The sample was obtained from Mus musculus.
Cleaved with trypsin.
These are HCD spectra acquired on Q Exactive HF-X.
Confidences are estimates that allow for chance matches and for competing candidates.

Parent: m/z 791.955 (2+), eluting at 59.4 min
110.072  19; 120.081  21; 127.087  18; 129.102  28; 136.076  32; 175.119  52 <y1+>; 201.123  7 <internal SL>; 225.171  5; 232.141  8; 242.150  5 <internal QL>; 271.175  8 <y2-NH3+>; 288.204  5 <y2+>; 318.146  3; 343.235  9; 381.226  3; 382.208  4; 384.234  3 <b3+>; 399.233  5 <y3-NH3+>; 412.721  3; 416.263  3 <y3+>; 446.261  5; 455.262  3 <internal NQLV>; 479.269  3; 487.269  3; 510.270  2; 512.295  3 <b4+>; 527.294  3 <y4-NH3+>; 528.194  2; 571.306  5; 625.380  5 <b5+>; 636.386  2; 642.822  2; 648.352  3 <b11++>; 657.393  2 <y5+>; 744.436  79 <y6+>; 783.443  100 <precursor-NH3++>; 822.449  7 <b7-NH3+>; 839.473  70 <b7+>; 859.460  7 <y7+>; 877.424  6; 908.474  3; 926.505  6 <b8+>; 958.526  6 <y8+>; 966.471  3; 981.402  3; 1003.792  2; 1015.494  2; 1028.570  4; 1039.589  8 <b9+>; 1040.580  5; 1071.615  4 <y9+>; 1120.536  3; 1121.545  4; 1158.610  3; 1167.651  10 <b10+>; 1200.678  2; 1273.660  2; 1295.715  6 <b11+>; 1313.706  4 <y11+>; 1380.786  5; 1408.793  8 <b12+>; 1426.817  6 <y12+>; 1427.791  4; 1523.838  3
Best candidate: RLNQLVDSLQQLR (high, 99%)
Monoisotopic mass: 1581.8951 Da
Intensity explained: 65%
Cleavages seen: 12 of 12
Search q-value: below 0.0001
Taxon: Mus musculus
Precursor neutral mass: 1581.895 Da
Order taken from the database: none